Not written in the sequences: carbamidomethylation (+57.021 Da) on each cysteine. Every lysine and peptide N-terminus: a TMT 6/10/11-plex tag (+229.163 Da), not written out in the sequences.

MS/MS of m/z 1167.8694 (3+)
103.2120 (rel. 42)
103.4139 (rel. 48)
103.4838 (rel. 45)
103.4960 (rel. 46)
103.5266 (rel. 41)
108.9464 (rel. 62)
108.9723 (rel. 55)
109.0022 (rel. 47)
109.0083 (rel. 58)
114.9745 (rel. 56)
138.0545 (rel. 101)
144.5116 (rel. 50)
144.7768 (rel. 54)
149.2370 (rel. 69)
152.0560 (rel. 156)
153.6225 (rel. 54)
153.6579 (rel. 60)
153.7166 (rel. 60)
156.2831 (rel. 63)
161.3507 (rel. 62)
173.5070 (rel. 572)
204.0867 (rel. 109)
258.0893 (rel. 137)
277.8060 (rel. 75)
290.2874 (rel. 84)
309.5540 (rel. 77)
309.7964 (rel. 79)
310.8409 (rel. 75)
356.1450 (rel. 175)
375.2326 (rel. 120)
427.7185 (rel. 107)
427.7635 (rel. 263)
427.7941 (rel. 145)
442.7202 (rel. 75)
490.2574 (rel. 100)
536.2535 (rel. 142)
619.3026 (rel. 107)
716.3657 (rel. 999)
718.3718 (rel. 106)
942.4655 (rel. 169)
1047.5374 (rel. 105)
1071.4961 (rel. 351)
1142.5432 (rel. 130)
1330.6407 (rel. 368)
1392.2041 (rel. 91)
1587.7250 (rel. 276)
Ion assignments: PC internal 258.0893, EPE internal 356.1450, y_3 375.2326, y_4 490.2574, y_5 619.3026, b_4 716.3657, y_6 718.3718, b_6 942.4655, y_9 1047.5374, b_7 1071.4961, b_8 1142.5432, y_12 1330.6407, y_14 1587.7250
Assignment: EEVEPEEAEEGISEQPCPADTEVVEDSLR - 90%
Elemental formula: C142[13C]4H230N35[15N]O61S; Calculated mass: 3500.5827 Da; Precursor error: +1.0 ppm; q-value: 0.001; From protein: Thioredoxin-related transmembrane protein 4 (TMX4, Q9H1E5); Residues: 310-338; Precursor neutral mass: 3500.586 Da

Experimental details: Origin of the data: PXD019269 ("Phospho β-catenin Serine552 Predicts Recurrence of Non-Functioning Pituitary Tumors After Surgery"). The analysed material came from Homo sapiens. Sample conditions: material: pituitary tumour tissue; clinical group: non-functioning pituitary tumour; extract: TiO2 phosphopeptide enrichment; tmt channels: non-invasive/non-recurrent (126), invasive (127, 129), recurrent (130); fraction: bRPLC fraction 4. Protein digestion was performed with trypsin. The instrument was LTQ Orbitrap, and the fragmentation method was HCD.